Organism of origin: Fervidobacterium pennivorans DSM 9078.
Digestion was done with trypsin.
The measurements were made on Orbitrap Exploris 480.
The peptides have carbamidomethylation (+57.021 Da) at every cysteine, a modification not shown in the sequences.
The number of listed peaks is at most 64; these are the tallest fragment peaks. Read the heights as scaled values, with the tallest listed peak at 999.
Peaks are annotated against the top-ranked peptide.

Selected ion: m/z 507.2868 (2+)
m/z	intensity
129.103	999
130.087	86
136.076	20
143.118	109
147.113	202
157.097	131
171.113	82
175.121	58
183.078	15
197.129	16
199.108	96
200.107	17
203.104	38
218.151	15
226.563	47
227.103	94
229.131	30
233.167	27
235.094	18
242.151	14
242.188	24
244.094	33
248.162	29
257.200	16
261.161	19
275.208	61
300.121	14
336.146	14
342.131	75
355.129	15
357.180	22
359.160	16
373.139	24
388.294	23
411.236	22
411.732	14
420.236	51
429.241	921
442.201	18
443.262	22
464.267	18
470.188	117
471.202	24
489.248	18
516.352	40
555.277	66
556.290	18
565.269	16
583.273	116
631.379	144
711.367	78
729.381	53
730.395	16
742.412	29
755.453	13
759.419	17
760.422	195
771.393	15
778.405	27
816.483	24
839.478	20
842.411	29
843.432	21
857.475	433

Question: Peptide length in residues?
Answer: It contains 9 residues.

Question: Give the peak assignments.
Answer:
ion	m/z
y1 +K	147.113
y2 +K	275.208
y3 +L	388.294
y4 +Q	516.352
y5 +D	631.379
y6 +E	760.422
y7 +P	857.475
y7++	429.241
b2 +GV	157.097
y1-NH3	130.087
y2-H2O	257.200
y6-H2O	742.412
y7-H2O++	420.236
a2	129.103
int. VP	197.129
int. PE-CO	199.108
int. PE	227.103
int. QL	242.151
int. LK	242.188
int. DQ	244.094
int. PED	342.131
int. DQL	357.180
int. EDQ	373.139
int. PEDQ	470.188
int. PEDQL	583.273
int. PEDQLK	711.367

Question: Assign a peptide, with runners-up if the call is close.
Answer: GVPEDQLKK
Posterior probability: 0.99

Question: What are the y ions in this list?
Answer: y1, y2, y3, y4, y5, y6 and y7.

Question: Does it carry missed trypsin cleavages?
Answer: 1 in total, after K8.